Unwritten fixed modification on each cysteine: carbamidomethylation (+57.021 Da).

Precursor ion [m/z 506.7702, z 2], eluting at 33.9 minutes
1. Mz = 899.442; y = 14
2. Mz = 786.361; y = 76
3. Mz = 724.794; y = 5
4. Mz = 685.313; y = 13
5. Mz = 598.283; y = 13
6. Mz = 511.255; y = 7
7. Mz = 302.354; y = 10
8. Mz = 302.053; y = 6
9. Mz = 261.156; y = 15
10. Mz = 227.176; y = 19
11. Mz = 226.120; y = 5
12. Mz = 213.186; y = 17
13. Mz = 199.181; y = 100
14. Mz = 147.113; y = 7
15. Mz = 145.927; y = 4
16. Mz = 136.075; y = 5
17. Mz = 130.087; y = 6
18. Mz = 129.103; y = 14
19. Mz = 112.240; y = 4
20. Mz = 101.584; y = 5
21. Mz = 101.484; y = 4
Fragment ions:
  147.113 y1 +K
  261.156 y2 +N
  511.255 y4 +SY
  598.283 y5 +S
  685.313 y6 +S
  786.361 y7 +T
  899.442 y8 +I
  227.176 b2 +II
  129.103 y1-18
  130.087 y1-17
  199.181 a2
  136.075 Imm-Y
ID: IITSSSYNK
Confidence: confident
Matched intensity: 83%
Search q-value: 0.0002
Order taken from the database: S6-Y7

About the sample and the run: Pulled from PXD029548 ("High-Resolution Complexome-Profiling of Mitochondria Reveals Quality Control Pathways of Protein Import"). The specimen is from Saccharomyces cerevisiae. Sample conditions: material: isolated mitochondria; extract: digitonin-solubilised protein complexes, blue native gel slice; fraction: gel slice 113. Proteolytic enzyme: trypsin. MS instrument: Orbitrap Exploris 480.